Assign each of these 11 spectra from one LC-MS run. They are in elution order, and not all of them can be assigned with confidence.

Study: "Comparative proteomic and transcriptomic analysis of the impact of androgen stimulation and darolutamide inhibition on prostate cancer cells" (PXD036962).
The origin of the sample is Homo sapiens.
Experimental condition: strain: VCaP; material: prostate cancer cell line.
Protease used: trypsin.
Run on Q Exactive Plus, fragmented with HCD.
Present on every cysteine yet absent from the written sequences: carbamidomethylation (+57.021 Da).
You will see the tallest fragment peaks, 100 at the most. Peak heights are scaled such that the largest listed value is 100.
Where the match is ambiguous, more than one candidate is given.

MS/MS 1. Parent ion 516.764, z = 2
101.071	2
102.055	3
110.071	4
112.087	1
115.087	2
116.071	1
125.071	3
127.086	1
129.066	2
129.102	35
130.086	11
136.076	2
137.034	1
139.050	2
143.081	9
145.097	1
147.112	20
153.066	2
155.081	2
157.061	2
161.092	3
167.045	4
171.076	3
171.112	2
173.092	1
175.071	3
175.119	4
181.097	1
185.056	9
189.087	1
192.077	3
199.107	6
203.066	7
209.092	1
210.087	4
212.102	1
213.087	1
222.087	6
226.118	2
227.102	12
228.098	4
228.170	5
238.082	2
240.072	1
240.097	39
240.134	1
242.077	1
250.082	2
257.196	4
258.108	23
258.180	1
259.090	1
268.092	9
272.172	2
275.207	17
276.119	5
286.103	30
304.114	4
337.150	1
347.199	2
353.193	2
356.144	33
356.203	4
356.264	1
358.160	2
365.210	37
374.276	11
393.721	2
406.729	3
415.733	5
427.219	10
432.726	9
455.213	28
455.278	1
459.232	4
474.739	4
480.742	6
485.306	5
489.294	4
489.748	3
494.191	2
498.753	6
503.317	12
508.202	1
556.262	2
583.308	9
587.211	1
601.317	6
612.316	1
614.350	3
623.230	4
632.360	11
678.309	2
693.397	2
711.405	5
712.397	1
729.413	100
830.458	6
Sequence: (+27.99)-SSTPEEVKK (high)
Source protein: Cofilin-1 (CFL1, P23528)
Location: 23-31
Species: Homo sapiens
Explained peaks: 147.11 [y1]; 275.21 [y2]; 374.28 [y3]; 503.32 [y4]; 632.36 [y5]; 729.41 [y6]; 365.21 [y6 2+]; 830.46 [y7]; 415.73 [y7 2+]; 203.07 [b2]; 304.11 [b3]; 129.10 [y1-H2O]; 130.09 [y1-NH3]; 257.20 [y2-H2O]; 258.18 [y2-NH3]; 356.26 [y3-H2O]; 485.31 [y4-H2O]; 614.35 [y5-H2O]; 711.41 [y6-H2O]; 356.20 [y6-H2O 2+]; 406.73 [y7-H2O 2+]; 185.06 [b2-H2O]; 286.10 [b3-H2O]; 175.07 [a2]; 276.12 [a3]; 161.09 [internal ST-CO]; 171.08 [internal ST-H2O]; 171.11 [internal TP-CO]; 181.10 [internal TP-H2O]; 189.09 [internal ST]; 199.11 [internal TP]; 209.09 [internal PE-H2O]; 227.10 [internal PE]; 228.17 [internal VK]; 259.09 [internal EE]; 356.14 [internal PEE]; 358.16 [internal EEV]; 455.21 [internal PEEV]; 583.31 [internal PEEVK]; 102.06 [Imm-E]

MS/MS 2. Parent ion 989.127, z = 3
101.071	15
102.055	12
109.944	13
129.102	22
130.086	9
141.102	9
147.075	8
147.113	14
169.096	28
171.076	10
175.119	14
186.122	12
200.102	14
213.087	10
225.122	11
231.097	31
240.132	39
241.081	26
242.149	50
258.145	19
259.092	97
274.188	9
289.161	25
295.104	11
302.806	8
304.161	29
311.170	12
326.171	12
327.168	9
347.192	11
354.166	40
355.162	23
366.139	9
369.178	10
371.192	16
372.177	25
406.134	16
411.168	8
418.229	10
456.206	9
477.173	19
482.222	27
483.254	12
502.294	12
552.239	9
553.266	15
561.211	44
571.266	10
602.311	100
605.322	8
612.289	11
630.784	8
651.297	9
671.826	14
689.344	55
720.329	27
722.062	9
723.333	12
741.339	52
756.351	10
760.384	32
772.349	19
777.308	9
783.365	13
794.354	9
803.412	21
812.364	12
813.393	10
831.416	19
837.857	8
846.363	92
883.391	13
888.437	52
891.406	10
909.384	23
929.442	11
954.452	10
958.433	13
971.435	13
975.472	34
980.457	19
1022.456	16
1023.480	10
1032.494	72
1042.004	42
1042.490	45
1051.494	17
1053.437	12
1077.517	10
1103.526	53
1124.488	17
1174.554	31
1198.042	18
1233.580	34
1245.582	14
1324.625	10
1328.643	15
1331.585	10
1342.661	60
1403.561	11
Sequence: EELQAN(-17.03)GSAPAADKEEPAAAGSGAASPSAAEK (moderate)
Explained peaks: 147.11 [y1]; 347.19 [y3]; 418.23 [y4]; 602.31 [y6]; 689.34 [y7]; 760.38 [y8]; 831.42 [y9]; 888.44 [y10]; 975.47 [y11]; 1032.49 [y12]; 1103.53 [y13]; 1174.55 [y14]; 1342.66 [y16]; 671.83 [y16 2+]; 1042.00 [y23 2+]; 1077.52 [y24 2+]; 1198.04 [y27 2+]; 1233.58 [y28 2+]; 259.09 [b2]; 372.18 [b3]; 571.27 [b5]; 883.39 [b9]; 812.36 [b16 2+]; 129.10 [y1-H2O]; 130.09 [y1-NH3]; 258.15 [y2-H2O]; 958.43 [y11-NH3]; 1324.63 [y16-H2O]; 241.08 [b2-H2O]; 354.17 [b3-H2O]; 482.22 [b4-H2O]; 553.27 [b5-H2O]; 102.06 [a1]; 231.10 [a2]; 141.10 [internal AP-CO]; 169.10 [internal AP]; 200.10 [internal QA]; 240.13 [internal APA]; 242.15 [internal LQ]; 311.17 [internal APAA]; 327.17 [internal SAPA]; 355.16 [internal PAAD]; 369.18 [internal EPAA]; 371.19 [internal ELQ]; 456.21 [internal PSAAE]; 483.25 [internal PAADK]; 101.07 [Imm-Q]

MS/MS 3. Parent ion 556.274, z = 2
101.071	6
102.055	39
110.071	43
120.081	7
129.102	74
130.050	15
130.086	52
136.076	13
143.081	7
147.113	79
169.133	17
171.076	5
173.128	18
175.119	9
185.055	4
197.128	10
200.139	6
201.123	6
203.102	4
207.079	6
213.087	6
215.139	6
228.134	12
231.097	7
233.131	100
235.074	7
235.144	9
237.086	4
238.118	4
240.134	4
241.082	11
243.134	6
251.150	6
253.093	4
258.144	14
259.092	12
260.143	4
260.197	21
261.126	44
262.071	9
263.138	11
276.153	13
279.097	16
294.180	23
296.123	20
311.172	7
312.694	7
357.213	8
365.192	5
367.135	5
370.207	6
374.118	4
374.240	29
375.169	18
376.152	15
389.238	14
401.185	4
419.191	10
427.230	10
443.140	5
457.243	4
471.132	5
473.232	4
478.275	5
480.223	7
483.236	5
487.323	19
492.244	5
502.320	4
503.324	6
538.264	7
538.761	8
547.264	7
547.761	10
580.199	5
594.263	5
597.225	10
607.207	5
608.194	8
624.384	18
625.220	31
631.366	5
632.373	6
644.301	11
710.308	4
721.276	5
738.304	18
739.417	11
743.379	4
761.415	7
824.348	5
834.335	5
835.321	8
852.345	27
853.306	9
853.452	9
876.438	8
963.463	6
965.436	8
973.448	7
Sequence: (+27.99)-TENDHINLK (high); else T(+27.99)ENDHINLK (very low)
The fragments leave the site open.
Source protein: Small ubiquitin-related modifier 3 (SUMO3, P55854)
Location: 12-20
Species: Homo sapiens
Explained peaks (best match): 147.11 [y1]; 260.20 [y2]; 374.24 [y3]; 487.32 [y4]; 624.38 [y5]; 312.69 [y5 2+]; 370.21 [y6 2+]; 853.45 [y7]; 427.23 [y7 2+]; 130.05 [b1]; 259.09 [b2]; 625.22 [b5]; 738.30 [b6]; 852.35 [b7]; 965.44 [b8]; 129.10 [y1-H2O]; 130.09 [y1-NH3]; 357.21 [y3-NH3]; 483.24 [y8-NH3 2+]; 241.08 [b2-H2O]; 471.13 [b4-NH3]; 607.21 [b5-H2O]; 608.19 [b5-NH3]; 721.28 [b6-NH3]; 834.34 [b7-H2O]; 835.32 [b7-NH3]; 102.06 [a1]; 231.10 [a2]; 597.23 [a5]; 710.31 [a6]; 824.35 [a7]; 547.26 [p-H2O 2+]; 547.76 [p-NH3 2+]; 200.14 [internal IN-CO]; 228.13 [internal IN]; 251.15 [internal HI]; 253.09 [internal DH]; 365.19 [internal HIN]; 367.14 [internal NDH]; 478.28 [internal HINL]; 480.22 [internal NDHI]; 110.07 [Imm-H]

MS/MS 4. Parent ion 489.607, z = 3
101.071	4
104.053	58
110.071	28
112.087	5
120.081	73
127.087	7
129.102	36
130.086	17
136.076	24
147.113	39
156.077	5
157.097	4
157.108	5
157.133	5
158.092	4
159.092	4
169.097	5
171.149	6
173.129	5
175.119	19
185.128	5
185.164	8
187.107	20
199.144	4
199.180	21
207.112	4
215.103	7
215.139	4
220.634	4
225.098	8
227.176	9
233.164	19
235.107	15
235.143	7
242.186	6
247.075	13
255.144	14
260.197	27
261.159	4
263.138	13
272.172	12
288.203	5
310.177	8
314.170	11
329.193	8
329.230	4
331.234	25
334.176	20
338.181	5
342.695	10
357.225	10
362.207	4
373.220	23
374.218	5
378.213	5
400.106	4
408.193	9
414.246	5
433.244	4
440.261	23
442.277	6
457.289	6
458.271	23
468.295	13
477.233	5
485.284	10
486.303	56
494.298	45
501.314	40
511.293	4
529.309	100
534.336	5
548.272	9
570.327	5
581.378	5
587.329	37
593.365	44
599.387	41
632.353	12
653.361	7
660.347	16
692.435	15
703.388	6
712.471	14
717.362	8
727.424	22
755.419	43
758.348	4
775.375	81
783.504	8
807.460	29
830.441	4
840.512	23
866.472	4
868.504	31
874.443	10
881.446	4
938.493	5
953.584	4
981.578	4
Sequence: (+27.99)-KTVTAMDVVYALK (low); else K(+27.99)TVTAMDVVYALK (very low); else KTVT(+27.99)AMDVVYALK (very low); else KT(+27.99)VTAMDVVYALK (very low)
The fragments leave the site open.
Explained peaks (best match): 147.11 [y1]; 260.20 [y2]; 331.23 [y3]; 494.30 [y4]; 593.37 [y5]; 692.44 [y6]; 807.46 [y7]; 938.49 [y8]; 157.10 [b1]; 130.09 [y1-NH3]; 242.19 [y2-H2O]; 129.10 [a1]; 314.17 [internal DVV]; 334.18 [internal VYA]; 362.21 [internal VVY]; 433.24 [internal VVYA]; 477.23 [internal DVVY]; 104.05 [Imm-M]; 136.08 [Imm-Y]

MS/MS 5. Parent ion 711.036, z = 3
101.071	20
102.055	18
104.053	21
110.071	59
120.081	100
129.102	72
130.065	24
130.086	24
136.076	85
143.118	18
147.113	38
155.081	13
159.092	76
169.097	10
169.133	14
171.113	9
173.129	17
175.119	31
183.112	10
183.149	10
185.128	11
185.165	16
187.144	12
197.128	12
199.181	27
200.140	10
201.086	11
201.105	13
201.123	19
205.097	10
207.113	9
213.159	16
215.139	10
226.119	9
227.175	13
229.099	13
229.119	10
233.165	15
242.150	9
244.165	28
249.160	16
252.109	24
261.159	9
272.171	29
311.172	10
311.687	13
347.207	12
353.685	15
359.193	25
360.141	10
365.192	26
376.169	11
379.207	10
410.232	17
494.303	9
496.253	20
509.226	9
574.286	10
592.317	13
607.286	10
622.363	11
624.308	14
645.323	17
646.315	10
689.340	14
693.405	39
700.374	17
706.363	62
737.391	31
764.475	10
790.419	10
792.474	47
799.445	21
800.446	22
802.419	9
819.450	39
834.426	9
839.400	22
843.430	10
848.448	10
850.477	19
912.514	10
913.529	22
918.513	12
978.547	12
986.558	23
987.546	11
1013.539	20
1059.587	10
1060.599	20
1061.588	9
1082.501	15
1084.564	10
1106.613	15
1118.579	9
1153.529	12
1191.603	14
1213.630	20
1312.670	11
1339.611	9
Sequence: (+27.99)-RIPVQAVWAGWGHASENPK (high)
Explained peaks: 147.11 [y1]; 244.17 [y2]; 574.29 [y5]; 645.32 [y6]; 839.40 [y8]; 1082.50 [y10]; 1153.53 [y11]; 1339.61 [y12]; 494.30 [b4]; 622.36 [b5]; 311.69 [b5 2+]; 693.41 [b6]; 347.21 [b6 2+]; 792.47 [b7]; 978.55 [b8]; 1106.61 [b10]; 129.10 [y1-H2O]; 130.09 [y1-NH3]; 764.48 [a7]; 101.07 [Imm-Q]; 102.06 [Imm-E]; 110.07 [Imm-H]; 159.09 [Imm-W]

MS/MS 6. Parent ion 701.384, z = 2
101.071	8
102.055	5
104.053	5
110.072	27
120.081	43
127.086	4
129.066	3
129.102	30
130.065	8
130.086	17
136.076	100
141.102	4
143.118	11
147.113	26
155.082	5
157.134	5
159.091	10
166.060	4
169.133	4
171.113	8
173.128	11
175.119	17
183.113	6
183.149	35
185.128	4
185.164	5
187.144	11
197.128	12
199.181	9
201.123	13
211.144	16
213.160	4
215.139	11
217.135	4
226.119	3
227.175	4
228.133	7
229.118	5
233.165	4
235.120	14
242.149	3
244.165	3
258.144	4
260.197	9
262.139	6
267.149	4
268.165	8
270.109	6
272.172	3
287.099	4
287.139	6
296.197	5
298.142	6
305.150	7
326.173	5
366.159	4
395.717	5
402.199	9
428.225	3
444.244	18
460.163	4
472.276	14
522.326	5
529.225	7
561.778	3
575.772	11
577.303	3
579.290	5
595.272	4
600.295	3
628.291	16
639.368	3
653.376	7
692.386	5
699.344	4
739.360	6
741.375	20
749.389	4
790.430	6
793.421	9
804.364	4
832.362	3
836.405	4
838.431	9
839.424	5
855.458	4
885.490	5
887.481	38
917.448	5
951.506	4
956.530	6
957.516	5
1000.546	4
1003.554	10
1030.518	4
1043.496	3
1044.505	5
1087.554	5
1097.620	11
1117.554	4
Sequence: (+27.99)-IYPLPHMYVIK (high)
Source protein: Succinate dehydrogenase [ubiquinone] iron-sulfur subunit, mitochondrial (SDHB, P21912)
Location: 127-137
Species: Homo sapiens
Explained peaks: 147.11 [y1]; 260.20 [y2]; 522.33 [y4]; 653.38 [y5]; 790.43 [y6]; 395.72 [y6 2+]; 887.48 [y7]; 444.24 [y7 2+]; 1000.55 [y8]; 1097.62 [y9]; 305.15 [b2]; 402.20 [b3]; 749.39 [b6]; 1043.50 [b8]; 129.10 [y1-H2O]; 130.09 [y1-NH3]; 287.14 [b2-H2O]; 692.39 [p-H2O 2+]; 366.16 [internal PHM]; 529.23 [internal PHMY]; 628.29 [internal PHMYV]; 739.36 [internal PLPHMY]; 741.38 [internal PHMYVI]; 104.05 [Imm-M]; 110.07 [Imm-H]; 136.08 [Imm-Y]

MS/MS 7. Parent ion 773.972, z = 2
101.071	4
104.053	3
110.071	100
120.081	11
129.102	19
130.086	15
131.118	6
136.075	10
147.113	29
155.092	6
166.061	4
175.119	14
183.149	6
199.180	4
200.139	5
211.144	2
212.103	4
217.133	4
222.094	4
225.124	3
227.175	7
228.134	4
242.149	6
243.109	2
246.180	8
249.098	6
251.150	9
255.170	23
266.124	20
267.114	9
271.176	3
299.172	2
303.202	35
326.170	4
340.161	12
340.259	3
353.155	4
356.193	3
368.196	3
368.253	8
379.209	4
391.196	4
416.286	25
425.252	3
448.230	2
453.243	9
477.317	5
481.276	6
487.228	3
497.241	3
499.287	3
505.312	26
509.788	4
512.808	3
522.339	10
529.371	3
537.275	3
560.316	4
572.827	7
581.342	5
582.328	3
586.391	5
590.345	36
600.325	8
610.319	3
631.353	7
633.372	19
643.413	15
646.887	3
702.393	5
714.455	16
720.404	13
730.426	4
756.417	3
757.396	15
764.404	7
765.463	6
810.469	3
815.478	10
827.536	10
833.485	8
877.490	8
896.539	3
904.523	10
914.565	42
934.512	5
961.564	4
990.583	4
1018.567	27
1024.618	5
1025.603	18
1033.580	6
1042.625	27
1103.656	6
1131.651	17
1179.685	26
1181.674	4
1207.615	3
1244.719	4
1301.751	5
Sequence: (+27.99)-LLIHQSLAGGIIGVK (high)
Source protein: Heterogeneous nuclear ribonucleoprotein K (HNRNPK, P61978)
Location: 149-163
Species: Homo sapiens
Explained peaks: 147.11 [y1]; 246.18 [y2]; 303.20 [y3]; 416.29 [y4]; 529.37 [y5]; 586.39 [y6]; 643.41 [y7]; 714.46 [y8]; 827.54 [y9]; 914.57 [y10]; 1042.63 [y11]; 1179.69 [y12]; 590.35 [y12 2+]; 646.89 [y13 2+]; 255.17 [b2]; 368.25 [b3]; 505.31 [b4]; 633.37 [b5]; 720.40 [b6]; 833.49 [b7]; 904.52 [b8]; 481.28 [b9 2+]; 1018.57 [b10]; 509.79 [b10 2+]; 1131.65 [b11]; 1301.75 [b13]; 129.10 [y1-H2O]; 130.09 [y1-NH3]; 1024.62 [y11-H2O]; 1025.60 [y11-NH3]; 512.81 [y11-H2O 2+]; 581.34 [y12-H2O 2+]; 702.39 [b6-H2O]; 815.48 [b7-H2O]; 227.18 [a2]; 340.26 [a3]; 477.32 [a4]; 1103.66 [a11]; 765.46 [p-NH3 2+]; 228.13 [internal GGI]; 242.15 [internal LAG]; 251.15 [internal IH]; 266.12 [internal HQ]; 299.17 [internal LAGG]; 353.16 [internal HQS]; 379.21 [internal IHQ]; 101.07 [Imm-Q]; 110.07 [Imm-H]

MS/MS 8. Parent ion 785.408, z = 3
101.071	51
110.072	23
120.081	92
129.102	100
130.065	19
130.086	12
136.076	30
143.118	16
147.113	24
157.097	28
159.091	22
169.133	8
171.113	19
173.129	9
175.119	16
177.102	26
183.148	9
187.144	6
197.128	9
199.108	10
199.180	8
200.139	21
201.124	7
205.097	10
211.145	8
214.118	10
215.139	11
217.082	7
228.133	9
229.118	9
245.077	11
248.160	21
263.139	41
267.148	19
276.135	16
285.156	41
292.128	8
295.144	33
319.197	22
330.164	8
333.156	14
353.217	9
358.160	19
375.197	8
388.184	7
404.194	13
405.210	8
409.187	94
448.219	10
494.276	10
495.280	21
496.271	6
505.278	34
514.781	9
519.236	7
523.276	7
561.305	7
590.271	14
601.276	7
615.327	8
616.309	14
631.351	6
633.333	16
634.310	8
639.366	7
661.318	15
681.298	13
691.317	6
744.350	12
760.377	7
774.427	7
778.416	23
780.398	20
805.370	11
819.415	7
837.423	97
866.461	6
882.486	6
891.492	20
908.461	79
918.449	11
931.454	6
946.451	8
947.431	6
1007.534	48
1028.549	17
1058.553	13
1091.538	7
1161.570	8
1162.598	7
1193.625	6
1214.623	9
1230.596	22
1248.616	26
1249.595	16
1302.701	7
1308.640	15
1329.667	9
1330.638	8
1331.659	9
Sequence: GVQYLN(+0.98)EIKDSVVAGFQWATK (high)
Source protein: Elongation factor 2 (EEF2, P13639)
Location: 668-688
Species: Homo sapiens
Explained peaks: 147.11 [y1]; 248.16 [y2]; 319.20 [y3]; 505.28 [y4]; 633.33 [y5]; 780.40 [y6]; 837.42 [y7]; 908.46 [y8]; 1007.53 [y9]; 1193.63 [y11]; 1308.64 [y12]; 157.10 [b2]; 285.16 [b3]; 448.22 [b4]; 561.31 [b5]; 805.37 [b7]; 918.45 [b8]; 1161.57 [b10]; 1248.62 [b11]; 130.09 [y1-NH3]; 615.33 [y5-H2O]; 616.31 [y5-NH3]; 819.42 [y7-H2O]; 267.15 [b3-H2O]; 1028.55 [b9-H2O]; 514.78 [b9-H2O 2+]; 1230.60 [b11-H2O]; 1329.67 [b12-H2O]; 1330.64 [b12-NH3]; 129.10 [a2]; 143.12 [internal VA-CO]; 171.11 [internal VA]; 177.10 [internal GF-CO]; 200.14 [internal VQ-CO]; 201.12 [internal LN(+0.98)-CO]; 205.10 [internal GF]; 217.08 [internal N(+0.98)E-CO]; 228.13 [internal VQ]; 229.12 [internal LN(+0.98)]; 245.08 [internal N(+0.98)E]; 276.14 [internal FQ]; 292.13 [internal QY]; 333.16 [internal GFQ]; 358.16 [internal LN(+0.98)E]; 404.19 [internal AGFQ]; 405.21 [internal QYL]; 519.24 [internal GFQW]; 101.07 [Imm-Q]; 120.08 [Imm-F]; 136.08 [Imm-Y]; 159.09 [Imm-W]

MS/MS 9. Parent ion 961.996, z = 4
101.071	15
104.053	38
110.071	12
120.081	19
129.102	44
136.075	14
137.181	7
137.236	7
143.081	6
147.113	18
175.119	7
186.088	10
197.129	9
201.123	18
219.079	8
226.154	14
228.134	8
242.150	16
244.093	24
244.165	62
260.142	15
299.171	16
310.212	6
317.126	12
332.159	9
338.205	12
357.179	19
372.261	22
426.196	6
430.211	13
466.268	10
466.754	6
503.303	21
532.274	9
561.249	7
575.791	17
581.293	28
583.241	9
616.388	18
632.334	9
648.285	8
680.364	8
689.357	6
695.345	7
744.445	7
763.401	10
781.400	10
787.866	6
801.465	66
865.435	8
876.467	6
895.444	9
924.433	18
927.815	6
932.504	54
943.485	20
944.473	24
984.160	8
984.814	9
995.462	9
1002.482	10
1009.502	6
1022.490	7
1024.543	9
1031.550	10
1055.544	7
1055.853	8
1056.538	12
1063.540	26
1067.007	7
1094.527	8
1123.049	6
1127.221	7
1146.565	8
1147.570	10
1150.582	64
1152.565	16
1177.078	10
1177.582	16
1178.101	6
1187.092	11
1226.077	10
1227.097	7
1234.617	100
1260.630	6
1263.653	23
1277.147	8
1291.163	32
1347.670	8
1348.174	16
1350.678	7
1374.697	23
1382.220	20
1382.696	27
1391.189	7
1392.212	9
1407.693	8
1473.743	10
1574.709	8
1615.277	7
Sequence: EIIQDVTLHDLDVAN(-17.03)ARPQGGQDILSMMGQLMKPK (low); else EIIQDVTLHDLDVANARPQ(-17.03)GGQDILSMMGQLMKPK (very low)
The fragments leave the site open.
Explained peaks (best match): 147.11 [y1]; 244.17 [y2]; 372.26 [y3]; 503.30 [y4]; 616.39 [y5]; 744.45 [y6]; 801.47 [y7]; 932.50 [y8]; 466.75 [y8 2+]; 1063.54 [y9]; 532.27 [y9 2+]; 1150.58 [y10]; 575.79 [y10 2+]; 1263.65 [y11]; 632.33 [y11 2+]; 1056.54 [b19 2+]; 1177.58 [b22 2+]; 1348.17 [b25 2+]; 1615.28 [b30 2+]; 129.10 [y1-H2O]; 226.15 [y2-H2O]; 338.21 [b3-H2O]; 466.27 [b4-H2O]; 581.29 [b5-H2O]; 680.36 [b6-H2O]; 781.40 [b7-H2O]; 1031.55 [b9-H2O]; 1146.57 [b10-H2O]; 1147.57 [b10-NH3]; 1260.63 [b11-NH3]; 1374.70 [b12-H2O]; 1473.74 [b13-H2O]; 1226.08 [b23-H2O 2+]; 1382.70 [b26-H2O 2+]; 186.09 [internal QG]; 201.12 [internal VT]; 219.08 [internal SM]; 242.15 [internal IQ]; 244.09 [internal QD]; 260.14 [internal MK]; 299.17 [internal GQL]; 317.13 [internal MGQ]; 357.18 [internal IQD]; 430.21 [internal MGQL]; 101.07 [Imm-Q]; 104.05 [Imm-M]; 110.07 [Imm-H]

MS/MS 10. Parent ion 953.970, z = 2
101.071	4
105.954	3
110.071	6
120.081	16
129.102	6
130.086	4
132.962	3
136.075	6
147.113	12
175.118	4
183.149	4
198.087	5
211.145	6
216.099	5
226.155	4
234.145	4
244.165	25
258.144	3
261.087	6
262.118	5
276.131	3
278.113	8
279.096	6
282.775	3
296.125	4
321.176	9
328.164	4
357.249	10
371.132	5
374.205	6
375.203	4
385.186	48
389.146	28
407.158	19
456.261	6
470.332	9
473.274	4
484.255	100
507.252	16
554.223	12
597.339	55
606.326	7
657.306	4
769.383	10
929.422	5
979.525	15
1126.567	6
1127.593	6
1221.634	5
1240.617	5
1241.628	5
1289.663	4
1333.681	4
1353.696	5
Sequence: (+27.99)-YSQFINFPIYVWSSK (high)
Source protein: Endoplasmin (HSP90B1, P14625)
Location: 271-285
Species: Homo sapiens
Explained peaks: 147.11 [y1]; 234.15 [y2]; 321.18 [y3]; 507.25 [y4]; 606.33 [y5]; 769.38 [y6]; 979.53 [y8]; 1240.62 [y10]; 1353.70 [y11]; 279.10 [b2]; 407.16 [b3]; 554.22 [b4]; 129.10 [y1-H2O]; 130.09 [y1-NH3]; 261.09 [b2-H2O]; 389.15 [b3-H2O]; 374.21 [internal PIY]; 375.20 [internal FIN]; 473.27 [internal PIYV]; 101.07 [Imm-Q]; 120.08 [Imm-F]; 136.08 [Imm-Y]; 1241.63 [y10 M+1]

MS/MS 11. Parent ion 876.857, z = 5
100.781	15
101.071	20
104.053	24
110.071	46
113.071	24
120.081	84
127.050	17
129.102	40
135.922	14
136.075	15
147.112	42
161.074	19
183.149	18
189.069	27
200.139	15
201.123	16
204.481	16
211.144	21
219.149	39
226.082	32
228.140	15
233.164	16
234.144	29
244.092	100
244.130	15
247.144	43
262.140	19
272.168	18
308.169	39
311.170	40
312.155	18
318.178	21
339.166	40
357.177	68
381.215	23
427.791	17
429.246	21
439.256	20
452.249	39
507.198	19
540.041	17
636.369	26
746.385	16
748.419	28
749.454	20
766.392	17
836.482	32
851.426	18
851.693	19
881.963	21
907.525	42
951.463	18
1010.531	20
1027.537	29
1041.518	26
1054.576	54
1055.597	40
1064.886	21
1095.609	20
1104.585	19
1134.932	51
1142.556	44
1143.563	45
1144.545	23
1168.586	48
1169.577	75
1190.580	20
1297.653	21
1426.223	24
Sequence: ENILFGMGNPLLDISAVVDKDFLDKYSLKPNDQILAEDK selected as M+2 (low); else ENILFGMGN(+0.98)PLLDISAVVDKDFLDKYSLKPNDQILAEDK selected as M+1 (very low)
The 1 Da shift has two readings: isotope or deamidation.
Explained peaks (best match): 147.11 [y1]; 262.14 [y2]; 1142.56 [y10]; 1297.65 [y22 2+]; 1426.22 [y25 2+]; 1064.89 [y28 3+]; 1134.93 [y30 3+]; 244.09 [b2]; 357.18 [b3]; 129.10 [y1-H2O]; 244.13 [y2-H2O]; 226.08 [b2-H2O]; 339.17 [b3-H2O]; 452.25 [b4-H2O]; 1168.59 [b11-H2O]; 1169.58 [b11-NH3]; 318.18 [internal LFG]; 439.26 [internal PLLD]; 101.07 [Imm-Q]; 104.05 [Imm-M]; 120.08 [Imm-F]; 136.08 [Imm-Y]; 1143.56 [y10 M+1]